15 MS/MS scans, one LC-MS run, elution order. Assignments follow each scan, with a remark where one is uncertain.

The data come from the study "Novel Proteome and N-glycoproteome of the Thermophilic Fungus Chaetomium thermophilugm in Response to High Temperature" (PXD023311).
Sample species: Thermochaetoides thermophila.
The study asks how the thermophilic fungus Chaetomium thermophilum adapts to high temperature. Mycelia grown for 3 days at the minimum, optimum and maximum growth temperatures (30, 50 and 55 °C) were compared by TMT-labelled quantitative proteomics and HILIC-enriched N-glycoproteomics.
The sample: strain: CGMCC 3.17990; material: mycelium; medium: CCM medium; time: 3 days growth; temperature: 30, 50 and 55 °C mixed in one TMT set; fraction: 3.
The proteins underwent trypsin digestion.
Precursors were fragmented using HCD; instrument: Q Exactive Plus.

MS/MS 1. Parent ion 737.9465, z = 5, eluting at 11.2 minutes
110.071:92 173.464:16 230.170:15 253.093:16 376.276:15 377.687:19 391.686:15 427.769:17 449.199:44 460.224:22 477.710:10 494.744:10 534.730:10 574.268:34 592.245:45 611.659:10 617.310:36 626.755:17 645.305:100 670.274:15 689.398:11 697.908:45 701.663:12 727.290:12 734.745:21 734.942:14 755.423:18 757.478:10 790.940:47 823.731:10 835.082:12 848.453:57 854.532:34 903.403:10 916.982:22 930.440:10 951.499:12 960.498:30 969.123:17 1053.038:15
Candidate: (tmt)-DDNAHDGGGDS(-h2o)SNQGQSHDADQQQRPPQGVK(tmt), probability 80% or (tmt)-DDNAHDGGGDSS(-h2o)NQGQSHDADQQQRPPQGVK(tmt), probability 10%
The peaks do not settle the modification site.
Peak labels for the first candidate: y1 at 376.276, y5 at 757.478, y6 at 854.532, y6^2 at 427.769, y10^2 at 697.908, y11^2 at 755.423, y12^2 at 790.940, y13^2 at 848.453, y14^2 at 916.982, y14^3 at 611.659, y15^2 at 960.498, y17^2 at 1053.038, y21^3 at 835.082, y25^3 at 930.440, b2 at 460.224, b3 at 574.268, b4 at 645.305, b5^2 at 391.686, b6^2 at 449.199, b7^2 at 477.710, b9^2 at 534.730, b10^2 at 592.245, b11^2 at 626.755, b12^2 at 670.274, b13^2 at 727.290, y10-NH3^2 at 689.398, y15-H2O^2 at 951.499, a4 at 617.310, internal HD at 253.093, immonium H at 110.071, intact tag at 230.170

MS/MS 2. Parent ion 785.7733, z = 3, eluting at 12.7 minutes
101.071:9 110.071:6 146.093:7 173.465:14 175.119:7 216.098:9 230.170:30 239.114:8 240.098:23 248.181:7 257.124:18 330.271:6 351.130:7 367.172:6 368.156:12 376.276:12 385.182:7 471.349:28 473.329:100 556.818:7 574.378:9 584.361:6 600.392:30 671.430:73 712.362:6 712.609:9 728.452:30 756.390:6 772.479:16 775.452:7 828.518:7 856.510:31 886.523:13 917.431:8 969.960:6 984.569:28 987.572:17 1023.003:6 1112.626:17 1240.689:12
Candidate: K(tmt)LEQQQQQQTNTPTPK(tmt), probability 99%
Chemical formula: C95[13C]8H173N27[15N]2O33
Precursor error: +0.9 ppm
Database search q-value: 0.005
Peak labels: y1 at 376.276, y2 at 473.329, y3 at 574.378, y4 at 671.430, y5 at 772.479, y6 at 886.523, y7 at 987.572, b2 at 471.349, b3 at 600.392, b4 at 728.452, b5 at 856.510, b6 at 984.569, b7 at 1112.626, b7^2 at 556.818, b8 at 1240.689, a1 at 330.271, a5 at 828.518, internal TN at 216.098, internal QQ at 257.124, internal QQQ at 385.182, immonium Q at 101.071, intact tag at 230.170

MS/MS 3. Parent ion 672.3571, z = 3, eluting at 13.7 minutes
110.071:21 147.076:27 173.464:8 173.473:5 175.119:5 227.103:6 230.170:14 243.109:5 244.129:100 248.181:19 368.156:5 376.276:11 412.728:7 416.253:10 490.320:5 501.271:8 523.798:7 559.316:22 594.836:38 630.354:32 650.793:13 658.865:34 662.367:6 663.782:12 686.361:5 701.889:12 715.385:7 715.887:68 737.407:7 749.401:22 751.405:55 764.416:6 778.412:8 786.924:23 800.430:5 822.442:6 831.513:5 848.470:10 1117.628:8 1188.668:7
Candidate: (tmt)-K(tmt)EDSGAAAAGNAAAQPQ, probability 99%
Chemical formula: C78[13C]8H141N23[15N]2O30
Precursor error: +0.5 ppm
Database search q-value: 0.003
Peak labels: y1 at 147.076, y2 at 244.129, b3^2 at 416.253, b6^2 at 523.798, b7 at 1117.628, b7^2 at 559.316, b8 at 1188.668, b8^2 at 594.836, b9^2 at 630.354, b10^2 at 658.865, b11^2 at 715.887, b12^2 at 751.405, b13^2 at 786.924, b14^2 at 822.442, y2-NH3 at 227.103, b13-NH3^2 at 778.412, internal AGN at 243.109, intact tag at 230.170

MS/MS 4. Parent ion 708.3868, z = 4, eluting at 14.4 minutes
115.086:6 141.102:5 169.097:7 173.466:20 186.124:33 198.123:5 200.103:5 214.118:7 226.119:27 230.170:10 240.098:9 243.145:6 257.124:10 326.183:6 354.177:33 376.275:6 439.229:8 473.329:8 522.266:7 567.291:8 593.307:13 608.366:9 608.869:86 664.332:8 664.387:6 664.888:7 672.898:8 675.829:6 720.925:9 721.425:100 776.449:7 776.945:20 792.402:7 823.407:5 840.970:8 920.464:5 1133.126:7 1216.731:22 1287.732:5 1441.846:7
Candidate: NVPGAQPAAAQQQQPQPEEQK(tmt)K(tmt), probability 90%
Chemical formula: C116[13C]8H202N34[15N]2O39
Precursor error: +1.5 ppm
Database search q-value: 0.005
Peak labels: y1 at 376.275, y6 at 1216.731, y6^2 at 608.869, y7^2 at 672.898, y8 at 1441.846, y8^2 at 721.425, b2 at 214.118, b5 at 439.229, b6 at 567.291, y7-NH3^2 at 664.387, y9-H2O^2 at 776.449, y9-NH3^2 at 776.945, y10-NH3^2 at 840.970, a2 at 186.124, internal PA-CO at 141.102, internal PA at 169.097, internal QP-CO at 198.123, internal AQ at 200.103, internal QP at 226.119, internal QQ at 257.124, internal QQP at 354.177, internal PGAQPA at 522.266, intact tag at 230.170, y7-NH3^2+i at 664.888

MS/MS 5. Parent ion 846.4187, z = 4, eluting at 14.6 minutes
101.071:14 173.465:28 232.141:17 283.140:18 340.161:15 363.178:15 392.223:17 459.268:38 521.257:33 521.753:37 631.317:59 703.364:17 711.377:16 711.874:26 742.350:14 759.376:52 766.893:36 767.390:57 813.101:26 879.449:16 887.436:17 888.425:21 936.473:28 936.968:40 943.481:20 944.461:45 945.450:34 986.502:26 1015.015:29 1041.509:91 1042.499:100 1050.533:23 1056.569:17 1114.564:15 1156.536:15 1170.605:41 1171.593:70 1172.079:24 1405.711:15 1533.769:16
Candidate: (tmt)-QNQQTNLN(deam)PHQPQNVGAQNPGQQGDVQGR, probability 55% or (tmt)-QNQQTNLNPHQPQN(deam)VGAQNPGQQGDVQGR, probability 25%
Peak labels for the first candidate: y2 at 232.141, y4 at 459.268, y6 at 631.317, y7 at 759.376, y8 at 887.436, y9 at 944.461, y10 at 1041.509, y10^2 at 521.257, b6 at 943.481, b7 at 1056.569, b8 at 1171.593, b10 at 1405.711, b10^2 at 703.364, b11 at 1533.769, b11^2 at 767.390, b14^2 at 936.968, b15^2 at 986.502, b16^2 at 1015.015, b17^2 at 1050.533, b18^2 at 1114.564, y7-NH3 at 742.350, b4-NH3 at 711.377, internal PGQ at 283.140, internal PQN at 340.161, internal PHQ at 363.178, immonium Q at 101.071

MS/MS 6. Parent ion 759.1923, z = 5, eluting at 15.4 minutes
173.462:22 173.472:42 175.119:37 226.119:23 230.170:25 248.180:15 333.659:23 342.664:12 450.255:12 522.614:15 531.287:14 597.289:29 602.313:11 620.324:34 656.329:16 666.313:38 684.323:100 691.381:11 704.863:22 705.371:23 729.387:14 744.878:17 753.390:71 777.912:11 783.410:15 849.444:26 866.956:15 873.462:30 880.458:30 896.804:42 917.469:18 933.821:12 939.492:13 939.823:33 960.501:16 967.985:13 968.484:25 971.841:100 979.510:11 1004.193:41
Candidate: (tmt)-YGM(ox)SPPPQAAPTRPHPQNLPPTSSRPPPSPTER at M+1, probability 98%
Chemical formula: C163[13C]4H261N48[15N]O50S
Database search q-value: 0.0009
Peak labels: y1 at 175.119, y8 at 880.458, y13^2 at 704.863, y14^2 at 753.390, y16^2 at 866.956, y18^2 at 979.510, y23^3 at 849.444, y25^3 at 896.804, y26^3 at 939.492, y27^3 at 971.841, y28^3 at 1004.193, b2 at 450.255, b3 at 597.289, b4 at 684.323, b15^2 at 917.469, y14-NH3^2 at 744.878, b4-CH4SO at 620.324, b4-H2O at 666.313, a4 at 656.329, internal PQ at 226.119, intact tag at 230.170, y13^2+i at 705.371, y26^3+i at 939.823

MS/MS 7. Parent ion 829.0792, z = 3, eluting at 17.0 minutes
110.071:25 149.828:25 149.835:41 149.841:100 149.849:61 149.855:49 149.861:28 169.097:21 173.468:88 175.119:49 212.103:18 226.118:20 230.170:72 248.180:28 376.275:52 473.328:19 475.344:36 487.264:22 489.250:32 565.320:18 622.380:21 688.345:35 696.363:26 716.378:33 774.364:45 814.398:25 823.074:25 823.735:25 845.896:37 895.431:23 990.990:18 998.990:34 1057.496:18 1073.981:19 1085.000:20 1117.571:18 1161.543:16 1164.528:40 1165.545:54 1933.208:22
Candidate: unidentified

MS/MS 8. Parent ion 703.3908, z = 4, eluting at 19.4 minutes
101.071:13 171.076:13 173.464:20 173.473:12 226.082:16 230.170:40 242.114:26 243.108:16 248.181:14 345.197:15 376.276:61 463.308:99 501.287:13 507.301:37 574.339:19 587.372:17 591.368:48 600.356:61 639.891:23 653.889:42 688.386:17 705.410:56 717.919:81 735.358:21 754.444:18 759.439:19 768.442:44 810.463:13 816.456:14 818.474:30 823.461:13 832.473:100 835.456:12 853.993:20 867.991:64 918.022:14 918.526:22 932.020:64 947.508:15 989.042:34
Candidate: (tmt)-DVGVIGSRPPVQTQAQNQNQSK(tmt) at M+1, probability 99%
Chemical formula: C113[13C]8H203N35[15N]2O39
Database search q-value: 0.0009
Peak labels: y1 at 376.276, y2 at 463.308, y3 at 591.368, y4 at 705.410, y6 at 947.508, b1 at 345.197, b3 at 501.287, b4 at 600.356, b8^2 at 507.301, b11^2 at 653.889, b12^2 at 717.919, b13^2 at 768.442, b14^2 at 832.473, b15^2 at 867.991, b16^2 at 932.020, b17^2 at 989.042, y3-NH3 at 574.339, y4-NH3 at 688.386, b13-H2O^2 at 759.439, b14-H2O^2 at 823.461, internal QN at 243.108, immonium Q at 101.071, intact tag at 230.170

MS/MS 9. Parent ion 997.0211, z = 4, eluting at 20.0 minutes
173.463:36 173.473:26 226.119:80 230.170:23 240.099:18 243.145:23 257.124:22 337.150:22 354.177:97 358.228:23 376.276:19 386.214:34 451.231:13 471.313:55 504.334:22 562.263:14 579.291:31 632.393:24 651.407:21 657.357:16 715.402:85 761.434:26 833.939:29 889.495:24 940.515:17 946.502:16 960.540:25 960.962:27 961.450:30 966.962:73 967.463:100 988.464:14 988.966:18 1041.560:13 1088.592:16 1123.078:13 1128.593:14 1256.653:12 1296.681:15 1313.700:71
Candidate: (tmt)-QLPM(ox)PQTSQQQQVPQQPQPQQPQQAQEQQK(tmt) at M+1, probability 90%
Chemical formula: C163[13C]8H277N49[15N]2O56S
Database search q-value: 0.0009
Peak labels: y1 at 376.276, y2 at 504.334, y3 at 632.393, y4 at 761.434, y5 at 889.495, y6 at 960.540, y7 at 1088.592, y9 at 1313.700, y9^2 at 657.357, y12^2 at 833.939, y14^2 at 946.502, y17^2 at 1123.078, b1 at 358.228, b2 at 471.313, b4 at 715.402, b6 at 940.515, b7 at 1041.560, b8 at 1128.593, b9 at 1256.653, y9-NH3 at 1296.681, b4-CH4SO at 651.407, internal PQ at 226.119, internal QQ at 257.124, internal PQQ at 354.177, internal PQQP at 451.231, internal PQQPQ at 579.291, intact tag at 230.170

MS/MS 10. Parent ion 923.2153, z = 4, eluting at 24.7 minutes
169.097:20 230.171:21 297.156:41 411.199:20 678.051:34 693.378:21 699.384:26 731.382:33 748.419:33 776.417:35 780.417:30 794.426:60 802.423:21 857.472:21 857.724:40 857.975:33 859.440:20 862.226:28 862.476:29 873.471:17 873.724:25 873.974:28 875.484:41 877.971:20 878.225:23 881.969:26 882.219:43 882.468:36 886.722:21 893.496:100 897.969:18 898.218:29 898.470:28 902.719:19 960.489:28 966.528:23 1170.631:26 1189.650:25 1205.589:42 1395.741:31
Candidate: (tmt)-YQTATVPAQPTPGQQPTMQNISSATQSAQAAQR at M+3, probability 45% or (tmt)-YQTATVPAQPTPGQQPTMQN(deam)ISSATQSAQAAQR at M+2, probability 20% or (tmt)-YQTATVPAQPTPGQ(deam)QPTMQNISSATQSAQAAQR at M+2, probability 5% or (tmt)-YQTATVPAQPTPGQQ(deam)PTMQNISSATQSAQAAQR at M+2, probability 5%
The 1 Da shift has two readings: isotope or deamidation.
Peak labels for the first candidate: y7 at 731.382, y8 at 859.440, y9 at 960.489, y12 at 1205.589, b4 at 693.378, b5 at 794.426, b6 at 893.496, b9 at 1189.650, b5-H2O at 776.417, b6-H2O at 875.484, internal PAQ at 297.156, internal PGQQ at 411.199, intact tag at 230.171

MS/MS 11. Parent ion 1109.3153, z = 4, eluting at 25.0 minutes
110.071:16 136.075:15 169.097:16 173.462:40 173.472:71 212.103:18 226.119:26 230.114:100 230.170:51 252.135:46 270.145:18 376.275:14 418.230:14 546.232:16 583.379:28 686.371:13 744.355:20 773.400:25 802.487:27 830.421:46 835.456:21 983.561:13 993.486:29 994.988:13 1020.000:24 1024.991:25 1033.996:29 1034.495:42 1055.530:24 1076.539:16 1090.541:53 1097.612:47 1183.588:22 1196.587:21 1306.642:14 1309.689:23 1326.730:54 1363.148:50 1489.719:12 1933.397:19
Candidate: (tmt)-TGGPSGSGPQQQQQQFSHLPNYGNPATLPQK(tmt)PTTTNPN at M+1, probability 85%
Chemical formula: C186[13C]8H300N54[15N]2O63
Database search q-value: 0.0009
Peak labels: y2 at 230.114, y7 at 744.355, y10 at 1326.730, b6 at 686.371, b7 at 773.400, b8 at 830.421, b10 at 1055.530, b11 at 1183.588, b18^2 at 1033.996, b19^2 at 1090.541, b24^2 at 1363.148, y2-H2O at 212.103, y10-NH3 at 1309.689, b18-H2O^2 at 1024.991, internal PA at 169.097, internal PQ at 226.119, internal PAT-H2O at 252.135, internal PAT at 270.145, internal PNYGN at 546.232, internal PQK(tmt) at 583.379, immonium H at 110.071, immonium Y at 136.075, intact tag at 230.170, b18^2+i at 1034.495

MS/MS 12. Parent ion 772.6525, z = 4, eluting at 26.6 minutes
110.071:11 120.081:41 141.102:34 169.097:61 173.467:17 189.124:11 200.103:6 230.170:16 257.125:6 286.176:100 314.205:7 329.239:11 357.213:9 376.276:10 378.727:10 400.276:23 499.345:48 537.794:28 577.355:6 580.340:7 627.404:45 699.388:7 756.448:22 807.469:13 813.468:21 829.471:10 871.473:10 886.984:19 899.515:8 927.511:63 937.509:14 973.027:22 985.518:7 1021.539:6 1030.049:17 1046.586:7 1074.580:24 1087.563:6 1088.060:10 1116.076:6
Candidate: (tmt)-VAVQEGNFPEK(tmt)DTANN(deam)GTQQAAAPAV at M+1, probability 85%
Chemical formula: C127[13C]8H214N34[15N]2O46
Peak labels: y2 at 189.124, y3 at 286.176, y4 at 357.213, b1 at 329.239, b2 at 400.276, b3 at 499.345, b4 at 627.404, b5 at 756.448, b6 at 813.468, b7 at 927.511, b8 at 1074.580, b11^2 at 829.471, b12^2 at 886.984, b13^2 at 937.509, b14^2 at 973.027, b15^2 at 1030.049, b16^2 at 1087.563, b17^2 at 1116.076, b15-NH3^2 at 1021.539, a7 at 899.515, a8 at 1046.586, internal AP-CO at 141.102, internal AP at 169.097, internal QA at 200.103, internal QQ at 257.125, internal PEK(tmt)D at 699.388, internal PEK(tmt)DTA at 871.473, immonium F at 120.081, intact tag at 230.170, b16^2+i at 1088.060

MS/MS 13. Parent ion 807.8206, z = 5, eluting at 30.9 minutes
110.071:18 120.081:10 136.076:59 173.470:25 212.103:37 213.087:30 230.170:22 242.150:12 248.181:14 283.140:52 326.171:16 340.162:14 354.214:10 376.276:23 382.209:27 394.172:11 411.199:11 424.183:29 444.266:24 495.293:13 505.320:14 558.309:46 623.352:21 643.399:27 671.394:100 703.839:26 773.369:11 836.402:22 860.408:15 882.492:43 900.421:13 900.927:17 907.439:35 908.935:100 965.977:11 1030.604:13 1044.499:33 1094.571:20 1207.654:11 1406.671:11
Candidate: (tmt)-VN(deam)NIPNPDLIYPGQVLQIPGGQAPQHHAGGNFGASAR, probability 85%
Chemical formula: C176[13C]4H277N52[15N]O53
Precursor error: -1.2 ppm
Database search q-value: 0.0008
Peak labels: y9 at 836.402, y10 at 907.439, y11 at 1044.499, y14 at 1406.671, y14^2 at 703.839, y18^2 at 860.408, y19^2 at 908.935, b2 at 444.266, b3 at 558.309, b4 at 671.394, b6 at 882.492, b8 at 1094.571, b9 at 1207.654, y19-NH3^2 at 900.421, a4 at 643.399, internal PN at 212.103, internal PD at 213.087, internal LQ at 242.150, internal PGQ at 283.140, internal PDL at 326.171, internal PGGQ at 340.162, internal PGQV at 382.209, internal PGGQA at 411.199, internal PNPD at 424.183, internal PGQVL at 495.293, internal PGQVLQ at 623.352, immonium H at 110.071, immonium F at 120.081, immonium Y at 136.076, intact tag at 230.170, y19-NH3^2+i at 900.927

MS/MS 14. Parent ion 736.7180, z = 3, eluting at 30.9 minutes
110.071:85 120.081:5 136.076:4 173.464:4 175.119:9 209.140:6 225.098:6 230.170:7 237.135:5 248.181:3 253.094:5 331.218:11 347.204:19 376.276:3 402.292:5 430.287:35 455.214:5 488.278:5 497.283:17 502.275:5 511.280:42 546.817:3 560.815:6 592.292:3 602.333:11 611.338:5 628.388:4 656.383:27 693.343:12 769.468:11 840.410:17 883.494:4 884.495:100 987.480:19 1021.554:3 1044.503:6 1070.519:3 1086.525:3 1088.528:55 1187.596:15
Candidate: (tmt)-TVPELDHVTFFTQN(deam)ATR at M+2, probability 85% or (tmt)-TVPELDHVTFFTQ(deam)NATR at M+2, probability 5%
Chemical formula: C96[13C]4H153N24[15N]O31
Peak labels for the first candidate: y1 at 175.119, y3 at 347.204, y9 at 1086.525, y14^2 at 840.410, b1 at 331.218, b2 at 430.287, b4 at 656.383, b5 at 769.468, b6 at 884.495, b7 at 1021.554, b7^2 at 511.280, b8^2 at 560.815, b9^2 at 611.338, b7-H2O^2 at 502.275, b9-H2O^2 at 602.333, a2 at 402.292, a4 at 628.388, internal HV-CO at 209.140, internal DH-CO at 225.098, internal HV at 237.135, internal DH at 253.094, internal PELD at 455.214, immonium H at 110.071, immonium F at 120.081, intact tag at 230.170

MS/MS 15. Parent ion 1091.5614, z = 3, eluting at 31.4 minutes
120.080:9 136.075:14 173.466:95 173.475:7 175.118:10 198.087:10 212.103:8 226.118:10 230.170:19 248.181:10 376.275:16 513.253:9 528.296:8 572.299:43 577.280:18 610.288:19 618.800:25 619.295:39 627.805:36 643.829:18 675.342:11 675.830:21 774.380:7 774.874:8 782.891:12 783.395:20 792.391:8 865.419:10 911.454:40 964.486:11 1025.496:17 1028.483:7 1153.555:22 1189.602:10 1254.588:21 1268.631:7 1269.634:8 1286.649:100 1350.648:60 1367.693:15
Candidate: (tmt)-NNNPNQNQTLQSILIPPQYGGLSM(ox)TQR at M+1, probability 80% or (tmt)-NNNPNQNQTLQ(deam)SILIPPQYGGLSM(ox)TQR, probability 5%
The 1 Da shift has two readings: isotope or deamidation.
Peak labels for the first candidate: y1 at 175.118, y8 at 865.419, y9 at 1028.483, y12 at 1350.648, y12^2 at 675.830, b3 at 572.299, b5 at 783.395, b6 at 911.454, b7 at 1025.496, b8 at 1153.555, b10 at 1367.693, y9-CH4SO at 964.486, y11-CH4SO at 1189.602, y12-CH4SO at 1286.649, y12-CH4SO^2 at 643.829, immonium Y at 136.075, intact tag at 230.170